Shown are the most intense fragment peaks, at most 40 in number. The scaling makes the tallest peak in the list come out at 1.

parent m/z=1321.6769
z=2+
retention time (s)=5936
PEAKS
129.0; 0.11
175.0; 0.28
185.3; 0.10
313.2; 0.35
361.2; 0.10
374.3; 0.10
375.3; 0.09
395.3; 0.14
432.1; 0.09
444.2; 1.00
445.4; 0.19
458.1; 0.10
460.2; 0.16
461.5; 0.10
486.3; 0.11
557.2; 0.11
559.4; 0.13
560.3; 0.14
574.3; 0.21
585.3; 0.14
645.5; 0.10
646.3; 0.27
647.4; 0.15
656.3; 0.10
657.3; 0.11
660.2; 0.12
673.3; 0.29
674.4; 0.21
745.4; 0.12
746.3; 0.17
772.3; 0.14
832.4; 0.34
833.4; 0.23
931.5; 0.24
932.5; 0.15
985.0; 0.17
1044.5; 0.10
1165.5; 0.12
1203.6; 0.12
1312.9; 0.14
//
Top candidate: IAQFNVVSEAHN[Deamidated]EGTIVSVSDGVIR (confidence 40%) or IAQFNVVSEAHNEGTIVSVSDGVIR selected as M+1 (confidence 15%) or IAQFN[Deamidated]VVSEAHNEGTIVSVSDGVIR (confidence 10%) or anything else (confidence 35%)
Precursor neutral mass: 2641.339 Da
Marked peaks for the leading candidate: {"444.2": "y4", "313.2": "b3", "832.4": "y8", "673.3": "b6", "175.0": "y1", "646.3": "y6", "931.5": "y9", "833.4": "y8 isotope", "574.3": "b5", "445.4": "y4 isotope", "460.2": "b4", "647.4": "y6 isotope", "932.5": "y9 isotope", "1312.9": "precursor-H2O^2+", "772.3": "b7", "559.4": "y5", "1165.5": "y22^2+", "745.4": "y7", "657.3": "y13-H2O^2+", "557.2": "b5-NH3", "656.3": "b6-NH3", "1044.5": "y10"}

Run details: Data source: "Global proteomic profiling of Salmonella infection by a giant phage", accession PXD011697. Protein digestion was performed with trypsin. Data acquired on Orbitrap Fusion Lumos. Fragment m/z values are accurate only to about 0.5.